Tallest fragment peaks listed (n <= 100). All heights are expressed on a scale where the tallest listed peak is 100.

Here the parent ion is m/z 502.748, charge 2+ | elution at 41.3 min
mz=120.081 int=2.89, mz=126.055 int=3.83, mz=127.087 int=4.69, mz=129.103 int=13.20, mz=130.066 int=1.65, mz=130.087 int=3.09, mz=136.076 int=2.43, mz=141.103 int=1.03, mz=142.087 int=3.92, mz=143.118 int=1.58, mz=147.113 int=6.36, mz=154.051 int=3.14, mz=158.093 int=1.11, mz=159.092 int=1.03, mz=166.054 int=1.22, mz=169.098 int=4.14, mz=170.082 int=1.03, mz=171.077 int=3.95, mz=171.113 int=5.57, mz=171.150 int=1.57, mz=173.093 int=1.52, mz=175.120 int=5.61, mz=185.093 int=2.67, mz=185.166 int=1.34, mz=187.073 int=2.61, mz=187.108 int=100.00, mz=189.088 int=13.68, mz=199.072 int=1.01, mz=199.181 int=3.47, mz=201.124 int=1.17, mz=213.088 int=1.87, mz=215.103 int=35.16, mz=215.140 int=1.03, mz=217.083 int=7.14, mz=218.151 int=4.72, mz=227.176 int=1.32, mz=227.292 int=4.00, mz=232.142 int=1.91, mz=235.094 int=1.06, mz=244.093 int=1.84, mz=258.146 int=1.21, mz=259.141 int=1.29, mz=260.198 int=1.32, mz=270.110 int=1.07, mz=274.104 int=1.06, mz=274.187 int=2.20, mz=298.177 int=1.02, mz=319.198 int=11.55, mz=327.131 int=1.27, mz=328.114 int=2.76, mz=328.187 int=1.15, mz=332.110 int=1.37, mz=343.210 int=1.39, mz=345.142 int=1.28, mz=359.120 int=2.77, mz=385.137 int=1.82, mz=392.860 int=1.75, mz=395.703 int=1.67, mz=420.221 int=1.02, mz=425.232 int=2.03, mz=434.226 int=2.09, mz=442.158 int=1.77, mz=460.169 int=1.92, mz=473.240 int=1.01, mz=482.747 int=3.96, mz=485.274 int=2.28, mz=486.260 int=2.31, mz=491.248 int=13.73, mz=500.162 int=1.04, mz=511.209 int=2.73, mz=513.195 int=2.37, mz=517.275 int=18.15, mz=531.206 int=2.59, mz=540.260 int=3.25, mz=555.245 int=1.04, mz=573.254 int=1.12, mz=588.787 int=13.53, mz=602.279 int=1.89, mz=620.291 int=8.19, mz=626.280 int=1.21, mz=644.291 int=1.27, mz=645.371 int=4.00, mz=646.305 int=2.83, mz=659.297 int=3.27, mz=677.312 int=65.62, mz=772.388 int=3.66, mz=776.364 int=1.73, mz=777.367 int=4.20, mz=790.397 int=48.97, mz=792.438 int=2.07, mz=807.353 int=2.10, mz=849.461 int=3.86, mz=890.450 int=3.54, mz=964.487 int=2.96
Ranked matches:
#1 DVLGEGDTAK (prob. 0.99)
PTMs: none
Formula: C41H69N11O18
Bonds covered: 8 of 9
Stretches of unproven order: D1-V2
Fragment matches:
| m/z | ion |
|---|---|
| 187.108 | a_2 |
| 677.312 | y_7 |
| 790.397 | y_8 |
| 215.103 | b_2 |
| 491.248 | y_5 |
| 189.088 | internal-DT-CO |
| 129.103 | y_1-H2O |
| 319.198 | y_3 |
| 620.291 | y_6 |
| 217.083 | internal-DT |
| 147.113 | y_1 |
| 171.113 | internal-LG |
| 218.151 | y_2 |
| 772.388 | y_8-H2O |
| 659.297 | y_7-H2O |
| 130.087 | y_1-NH3 |
| 359.120 | internal-GEGD |
| 187.073 | internal-GE |
| 434.226 | y_4 |
| 602.279 | y_6-H2O |
| 244.093 | internal-GEG |
| 395.703 | y_8²⁺ |
| 143.118 | internal-LG-CO |
| 173.093 | internal-TA |
| 345.142 | internal-GDTA |
| 201.124 | y_2-NH3 |
| 328.187 | b_3 |
| 274.104 | internal-GDT |
| 199.072 | internal-DT-H2O |
| 473.240 | y_5-H2O |

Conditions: The sample is from Arabidopsis thaliana. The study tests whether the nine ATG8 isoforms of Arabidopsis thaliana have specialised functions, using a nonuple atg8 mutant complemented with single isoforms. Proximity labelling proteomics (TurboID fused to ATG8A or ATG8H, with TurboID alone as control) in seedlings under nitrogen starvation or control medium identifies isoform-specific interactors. The sample: strain: Col-0; material: seedlings, 7-day-old; extract: streptavidin pull-down of biotinylated proteins, on-bead trypsin digest. Proteins were digested with trypsin. The spectra come from Orbitrap Exploris 480, and fragmentation was by HCD.